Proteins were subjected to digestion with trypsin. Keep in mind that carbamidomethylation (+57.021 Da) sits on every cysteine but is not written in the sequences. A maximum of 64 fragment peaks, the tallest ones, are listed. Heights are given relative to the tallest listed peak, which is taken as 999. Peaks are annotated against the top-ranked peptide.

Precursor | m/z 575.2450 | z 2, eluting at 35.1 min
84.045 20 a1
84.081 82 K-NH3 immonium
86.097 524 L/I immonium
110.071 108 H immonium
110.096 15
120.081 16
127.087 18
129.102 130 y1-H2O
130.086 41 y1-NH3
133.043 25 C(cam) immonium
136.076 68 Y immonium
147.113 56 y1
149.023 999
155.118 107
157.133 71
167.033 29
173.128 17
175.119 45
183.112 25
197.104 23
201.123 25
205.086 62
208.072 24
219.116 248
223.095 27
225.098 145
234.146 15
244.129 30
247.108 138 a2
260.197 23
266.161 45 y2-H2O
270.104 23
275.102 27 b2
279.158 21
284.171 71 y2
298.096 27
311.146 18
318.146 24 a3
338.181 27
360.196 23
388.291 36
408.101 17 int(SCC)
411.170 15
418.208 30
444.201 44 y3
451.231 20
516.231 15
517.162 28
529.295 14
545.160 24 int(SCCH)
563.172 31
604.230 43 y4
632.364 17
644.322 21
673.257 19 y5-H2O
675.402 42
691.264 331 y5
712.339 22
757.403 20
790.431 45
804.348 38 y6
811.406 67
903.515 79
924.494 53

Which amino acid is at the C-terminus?
That is lysine (K).

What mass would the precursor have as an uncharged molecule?
Evaluating 2 × (m/z − 1.00728) gives 1148.475 Da.

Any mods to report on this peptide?
Yes, as follows: cyclisation to pyroglutamate on the N-terminus.

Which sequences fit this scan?
[Gln->pyro-Glu]-QYAISCCHK [0.99]

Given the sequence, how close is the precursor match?
The m/z calculates to 575.2444, so the error is +1.0 ppm.

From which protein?
Fimbrin (FM, Q26574), residues 578 to 586; it is shared, with other genes numbering 1.

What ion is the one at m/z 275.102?
Ion: b2. m/z: 275.102. Corresponds to the first 2 residues (QY), charge 1+.